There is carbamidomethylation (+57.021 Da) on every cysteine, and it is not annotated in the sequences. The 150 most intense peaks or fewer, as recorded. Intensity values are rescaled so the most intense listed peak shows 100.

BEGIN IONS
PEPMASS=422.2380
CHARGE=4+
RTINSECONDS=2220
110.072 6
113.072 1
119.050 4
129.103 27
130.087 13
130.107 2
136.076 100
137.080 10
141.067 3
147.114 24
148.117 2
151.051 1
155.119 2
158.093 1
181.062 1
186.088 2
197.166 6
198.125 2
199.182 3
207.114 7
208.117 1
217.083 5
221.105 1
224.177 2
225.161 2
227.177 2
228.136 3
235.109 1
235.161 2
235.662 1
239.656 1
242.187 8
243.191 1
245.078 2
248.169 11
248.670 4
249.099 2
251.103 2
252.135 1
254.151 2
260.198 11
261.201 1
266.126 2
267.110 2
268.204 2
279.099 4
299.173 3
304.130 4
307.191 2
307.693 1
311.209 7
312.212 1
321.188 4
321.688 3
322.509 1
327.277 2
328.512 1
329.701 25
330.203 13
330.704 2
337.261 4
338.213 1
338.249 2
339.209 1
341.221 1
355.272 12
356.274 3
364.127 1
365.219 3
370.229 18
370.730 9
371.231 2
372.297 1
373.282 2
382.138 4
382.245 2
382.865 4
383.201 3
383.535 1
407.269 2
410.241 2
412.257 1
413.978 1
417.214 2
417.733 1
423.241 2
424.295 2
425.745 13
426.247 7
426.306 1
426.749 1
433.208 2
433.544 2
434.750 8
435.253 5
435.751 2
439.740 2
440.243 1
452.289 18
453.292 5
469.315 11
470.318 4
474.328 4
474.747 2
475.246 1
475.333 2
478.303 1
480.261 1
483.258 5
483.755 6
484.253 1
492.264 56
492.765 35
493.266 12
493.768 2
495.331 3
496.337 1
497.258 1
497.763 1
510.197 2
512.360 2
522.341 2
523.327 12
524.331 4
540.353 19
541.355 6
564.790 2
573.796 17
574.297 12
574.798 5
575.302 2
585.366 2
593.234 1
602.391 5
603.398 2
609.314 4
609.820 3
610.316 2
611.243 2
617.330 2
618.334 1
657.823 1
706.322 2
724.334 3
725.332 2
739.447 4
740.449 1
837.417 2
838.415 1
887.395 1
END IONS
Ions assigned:
- y1, 147.114
- y2, 260.198
- y3, 373.282
- y4, 474.328
- y5, 602.391
- y6, 739.447
- y6^2+, 370.229
- y7^2+, 434.750
- y8^2+, 492.264
- y8^3+, 328.512
- y9^2+, 573.796
- y9^3+, 382.865
- y10^2+, 609.314
- b2, 242.187
- b3, 355.272
- b4, 469.315
- b4^2+, 235.161
- b5, 540.353
- y1-H2O, 129.103
- y1-NH3, 130.087
- y5-NH3, 585.366
- y7-H2O^2+, 425.745
- y8-H2O^2+, 483.258
- y8-NH3^2+, 483.755
- y9-H2O^2+, 564.790
- y11-NH3^2+, 657.823
- b2-H2O, 224.177
- b2-NH3, 225.161
- b3-H2O, 337.261
- b3-NH3, 338.249
- b4-NH3, 452.289
- b5-H2O, 522.341
- b5-NH3, 523.327
- a3, 327.277
- a5, 512.360
- precursor-H2O^4+, 417.733
- internal NA-CO, 158.093
- internal NA, 186.088
- internal LL-CO, 199.182
- internal AY-CO, 207.114
- internal DE-CO, 217.083
- internal LL, 227.177
- internal LN, 228.136
- internal AY, 235.109
- internal DE, 245.078
- internal EH-H2O, 249.099
- internal YD-CO, 251.103
- internal HQ, 266.126
- internal EH, 267.110
- internal YD, 279.099
- internal LNA, 299.173
- internal LLN, 341.221
- internal DEH-H2O, 364.127
- internal DEH, 382.138
- internal LLNA, 412.257
- internal HQTL, 480.261
- internal DEHQ, 510.197
- imm H, 110.072
- imm Y, 136.076
- y1-H2O 13C, 130.107
- imm Y 13C, 137.080
- y1 13C, 148.117
- internal AY-CO 13C, 208.117
- b4^2+ 13C, 235.662
- b2 13C, 243.191
- y2 13C, 261.201
- b3 13C, 356.274
- y6^2+ 13C, 370.730
- y6^2+ 13C2, 371.231
- y9^3+ 13C, 383.201
- y9^3+ 13C2, 383.535
- y7-H2O^2+ 13C, 426.247
- y7-H2O^2+ 13C2, 426.749
- y7^2+ 13C, 435.253
- y7^2+ 13C2, 435.751
- b4-NH3 13C, 453.292
- b4 13C, 470.318
- y4 13C, 475.333
- y8-NH3^2+ 13C, 484.253
- y8^2+ 13C, 492.765
- y8^2+ 13C2, 493.266
- y8^2+ 13C3, 493.768
- b5-NH3 13C, 524.331
- b5 13C, 541.355
- y9^2+ 13C, 574.297
- y9^2+ 13C2, 574.798
- y9^2+ 13C3, 575.302
- y5 13C, 603.398
- y10^2+ 13C, 609.820
- y10^2+ 13C2, 610.316
- y6 13C, 740.449
Sequence: KLLNAYDEHQTLLK (prob. 99%)
Theoretical neutral mass: 1684.9148 Da
Precursor mass error: +4.8 ppm
Explained intensity: 79%
Bond coverage: 12 of 13
Protein match: Pre-mRNA-processing factor 39 (PRPF39, Q86UA1)
Location: 586-599
Taxon: Homo sapiens
Measured neutral mass: 1684.923 Da
Residues whose order the peaks leave open: K1-L2

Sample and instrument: The biological source of the sample is Homo sapiens. Fragmented by HCD.